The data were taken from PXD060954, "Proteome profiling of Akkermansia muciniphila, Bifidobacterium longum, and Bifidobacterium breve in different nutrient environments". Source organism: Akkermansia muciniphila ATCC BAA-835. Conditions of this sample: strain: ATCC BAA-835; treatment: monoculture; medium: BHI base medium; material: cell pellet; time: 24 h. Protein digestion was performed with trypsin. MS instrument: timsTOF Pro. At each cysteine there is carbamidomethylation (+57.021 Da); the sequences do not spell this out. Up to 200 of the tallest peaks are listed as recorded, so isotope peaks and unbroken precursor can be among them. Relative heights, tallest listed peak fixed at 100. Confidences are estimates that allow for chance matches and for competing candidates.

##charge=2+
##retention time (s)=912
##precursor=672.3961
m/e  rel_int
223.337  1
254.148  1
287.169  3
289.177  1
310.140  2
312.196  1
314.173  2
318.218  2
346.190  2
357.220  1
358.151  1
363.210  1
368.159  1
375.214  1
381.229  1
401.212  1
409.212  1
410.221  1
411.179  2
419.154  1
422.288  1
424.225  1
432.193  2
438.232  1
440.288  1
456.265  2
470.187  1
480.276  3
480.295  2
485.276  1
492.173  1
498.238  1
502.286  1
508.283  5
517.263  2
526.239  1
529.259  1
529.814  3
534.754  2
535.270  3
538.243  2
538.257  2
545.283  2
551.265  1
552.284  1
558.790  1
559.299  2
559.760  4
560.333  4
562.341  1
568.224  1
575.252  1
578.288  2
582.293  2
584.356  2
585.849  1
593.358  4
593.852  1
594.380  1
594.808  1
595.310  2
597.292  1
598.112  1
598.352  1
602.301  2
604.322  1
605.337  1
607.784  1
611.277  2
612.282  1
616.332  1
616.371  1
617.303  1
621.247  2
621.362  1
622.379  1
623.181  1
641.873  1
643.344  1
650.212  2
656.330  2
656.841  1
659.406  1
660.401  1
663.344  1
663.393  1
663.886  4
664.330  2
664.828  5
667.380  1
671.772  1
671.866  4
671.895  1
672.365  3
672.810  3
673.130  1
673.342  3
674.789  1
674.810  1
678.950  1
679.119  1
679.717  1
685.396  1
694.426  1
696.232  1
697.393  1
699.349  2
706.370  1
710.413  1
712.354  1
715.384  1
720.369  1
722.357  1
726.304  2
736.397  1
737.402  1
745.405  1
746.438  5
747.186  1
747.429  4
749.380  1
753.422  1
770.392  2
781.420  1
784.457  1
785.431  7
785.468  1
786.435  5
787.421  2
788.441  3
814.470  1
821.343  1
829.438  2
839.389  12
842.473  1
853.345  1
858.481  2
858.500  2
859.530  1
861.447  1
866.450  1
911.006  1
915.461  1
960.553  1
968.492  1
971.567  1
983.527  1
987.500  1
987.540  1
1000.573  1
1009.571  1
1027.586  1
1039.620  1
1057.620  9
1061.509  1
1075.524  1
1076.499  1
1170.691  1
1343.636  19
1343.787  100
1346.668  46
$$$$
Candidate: TGKPTISVGSVGLK, 75%; else anything else, 25%
Ions assigned:
y6	560.333
y7 +V	659.406
y8 +S	746.438
y9 +I	859.530
y10 +T	960.553
y11 +P	1057.620
y12^2+ +K	593.358
b3 +TGK	287.169
b5 +PT	485.276
b6 +I	598.352
b7 +S	685.396
b8 +V	784.457
b11 +GSV	1027.586
y11-H2O	1039.620
y12-H2O^2+	584.356
b7-H2O	667.380
b11-H2O	1009.571
prec-H2O^2+	663.393
prec-NH3^2+	663.886
prec	1343.787
b8 isotope	785.468